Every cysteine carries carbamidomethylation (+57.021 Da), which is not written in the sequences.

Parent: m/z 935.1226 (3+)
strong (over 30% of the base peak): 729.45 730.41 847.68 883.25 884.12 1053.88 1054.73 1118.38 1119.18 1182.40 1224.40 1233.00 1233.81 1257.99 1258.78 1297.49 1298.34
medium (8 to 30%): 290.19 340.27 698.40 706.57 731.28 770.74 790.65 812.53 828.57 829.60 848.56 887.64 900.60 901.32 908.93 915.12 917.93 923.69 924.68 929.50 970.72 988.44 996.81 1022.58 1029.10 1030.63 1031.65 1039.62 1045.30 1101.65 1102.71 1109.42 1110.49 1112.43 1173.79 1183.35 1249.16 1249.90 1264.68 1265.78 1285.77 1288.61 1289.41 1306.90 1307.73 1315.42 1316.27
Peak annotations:
| m/z | ion |
|---|---|
| 290.19 | y2 |
| 729.45 | y6 |
| 828.57 | y7 |
| 1030.63 | y9 |
| 1101.65 | y10 |
| 1264.68 | y11 |
| 790.65 | y13^2 |
| 847.68 | y14^2 |
| 883.25 | y15^2 |
| 996.81 | y17^2 |
| 1053.88 | y18^2 |
| 1118.38 | y19^2 |
| 1182.40 | y20^2 |
| 1233.00 | y21^2 |
| 1297.49 | y22^2 |
| 340.27 | b3 |
| 698.40 | b6 |
| 812.53 | b7 |
| 1039.62 | b9 |
| 1110.49 | b10 |
| 770.74 | b13^2 |
| 887.64 | b15^2 |
| 988.44 | b17^2 |
| 1257.99 | b22^2 |
| 1315.42 | b23^2 |
| 1022.58 | b9-NH3 |
| 1029.10 | b18-H2O^2 |
| 730.41 | y6+i |
| 1031.65 | y9+i |
| 1102.71 | y10+i |
Hits:
#1 PLETQENQVANWEYATTVPVKDDR (99%)
PTMs: none | Chemical formula: C122H187N33O43 | Monoisotopic mass: 2802.3461 Da | Explained intensity: 57% | Backbone bonds with an ion: 16 of 23

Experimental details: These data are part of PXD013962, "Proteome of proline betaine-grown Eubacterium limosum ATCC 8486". This sample is of Eubacterium limosum origin. Conditions of this sample: strain: ATCC 8486; material: cells; medium: defined medium with 50 mM proline betaine; treatment: growth substrate proline betaine. Proteins were digested with trypsin. Data acquired on Orbitrap Fusion. Expect fragment mass errors of up to 0.5 m/z.